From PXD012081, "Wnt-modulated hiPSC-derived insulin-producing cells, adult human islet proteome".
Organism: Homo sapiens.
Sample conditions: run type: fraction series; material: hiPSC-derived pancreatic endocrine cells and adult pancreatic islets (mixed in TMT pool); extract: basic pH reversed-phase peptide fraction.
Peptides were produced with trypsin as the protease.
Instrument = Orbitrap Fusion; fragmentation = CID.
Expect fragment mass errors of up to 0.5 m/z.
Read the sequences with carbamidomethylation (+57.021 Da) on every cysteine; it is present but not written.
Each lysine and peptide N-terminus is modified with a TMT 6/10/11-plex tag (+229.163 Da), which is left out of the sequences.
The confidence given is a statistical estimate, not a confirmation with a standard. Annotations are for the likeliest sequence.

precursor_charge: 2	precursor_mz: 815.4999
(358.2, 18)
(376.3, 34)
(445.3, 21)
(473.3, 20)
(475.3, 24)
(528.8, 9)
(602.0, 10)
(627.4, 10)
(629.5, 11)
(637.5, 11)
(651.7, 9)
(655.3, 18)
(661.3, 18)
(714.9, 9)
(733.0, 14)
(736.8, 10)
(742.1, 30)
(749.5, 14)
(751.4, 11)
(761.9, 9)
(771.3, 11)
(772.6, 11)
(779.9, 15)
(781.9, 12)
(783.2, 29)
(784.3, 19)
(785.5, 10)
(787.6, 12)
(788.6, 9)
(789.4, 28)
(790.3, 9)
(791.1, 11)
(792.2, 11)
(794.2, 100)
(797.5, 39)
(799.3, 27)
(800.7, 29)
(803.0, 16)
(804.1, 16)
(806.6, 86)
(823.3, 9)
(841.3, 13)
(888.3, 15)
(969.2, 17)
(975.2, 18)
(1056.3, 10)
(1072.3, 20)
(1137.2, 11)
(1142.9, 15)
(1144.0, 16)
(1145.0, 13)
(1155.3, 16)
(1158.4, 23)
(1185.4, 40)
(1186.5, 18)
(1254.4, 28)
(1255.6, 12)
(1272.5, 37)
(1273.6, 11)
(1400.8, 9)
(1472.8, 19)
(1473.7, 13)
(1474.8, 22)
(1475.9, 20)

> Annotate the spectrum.
376.3  y1 +K
475.3  y2 +V
661.3  y4 +SV
789.4  y5 +Q
888.3  y6 +V
1185.4  y9 +PLS
1272.5  y10 +S
445.3  b2 +QS
655.3  b4 +PL
742.1  b5 +S
841.3  b6 +V
823.3  b6-H2O
358.2  b1 or y1-H2O
806.6  precursor-H2O(2+)
790.3  y5 iso1
1186.5  y9 iso1
1273.6  y10 iso1

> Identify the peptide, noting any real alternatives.
QSPLSVQSVVK, 0.99

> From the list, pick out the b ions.
b2, b4, b5 and b6.